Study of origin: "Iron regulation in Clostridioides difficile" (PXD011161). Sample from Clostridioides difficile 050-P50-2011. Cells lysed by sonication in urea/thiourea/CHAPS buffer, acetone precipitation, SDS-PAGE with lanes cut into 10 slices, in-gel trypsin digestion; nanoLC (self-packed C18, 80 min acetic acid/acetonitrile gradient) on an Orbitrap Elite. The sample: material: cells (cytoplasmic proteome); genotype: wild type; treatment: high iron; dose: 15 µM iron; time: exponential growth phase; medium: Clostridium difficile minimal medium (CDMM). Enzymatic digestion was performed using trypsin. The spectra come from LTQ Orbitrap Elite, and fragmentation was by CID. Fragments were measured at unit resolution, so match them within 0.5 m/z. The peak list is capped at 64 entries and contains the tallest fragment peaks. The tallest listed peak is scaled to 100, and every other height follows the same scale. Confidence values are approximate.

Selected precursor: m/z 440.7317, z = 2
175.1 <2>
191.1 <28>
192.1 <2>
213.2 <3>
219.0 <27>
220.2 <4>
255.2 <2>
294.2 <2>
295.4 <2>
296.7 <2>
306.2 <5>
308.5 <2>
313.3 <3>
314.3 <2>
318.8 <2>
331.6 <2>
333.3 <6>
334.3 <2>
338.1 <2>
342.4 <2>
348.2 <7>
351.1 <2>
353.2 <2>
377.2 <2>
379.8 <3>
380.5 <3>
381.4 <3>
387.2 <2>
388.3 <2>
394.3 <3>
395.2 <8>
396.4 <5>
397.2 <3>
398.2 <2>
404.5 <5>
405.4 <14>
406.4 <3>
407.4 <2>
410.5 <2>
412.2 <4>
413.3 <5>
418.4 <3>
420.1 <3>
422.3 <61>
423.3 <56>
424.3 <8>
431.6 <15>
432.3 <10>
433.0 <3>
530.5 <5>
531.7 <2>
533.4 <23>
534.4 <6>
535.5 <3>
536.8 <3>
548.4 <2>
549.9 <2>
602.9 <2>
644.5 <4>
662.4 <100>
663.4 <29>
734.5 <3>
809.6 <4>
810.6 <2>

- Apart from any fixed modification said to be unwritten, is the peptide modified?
  No, none to report.

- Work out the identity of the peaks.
  333.3 y2 +WK | 533.4 y4 +SI | 662.4 y5 +E | 809.6 y6 +F | 405.4 y6++ | 219.0 b2 +AF | 348.2 b3 +E | 548.4 b5 +SI | 734.5 b6 +W | 191.1 a2 | 431.6 precursor-H2O++ | 534.4 y4 isotope | 663.4 y5 isotope | 810.6 y6 isotope

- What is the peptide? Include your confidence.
  AFESIWK (fairly high, 95%)

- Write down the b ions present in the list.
  b2, b3, b5 and b6.

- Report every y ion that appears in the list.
  y2, y4, y5 and y6.

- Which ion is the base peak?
  m/z 662.4 corresponds to y5, i.e. the last 5 residues (ESIWK), charge 1+.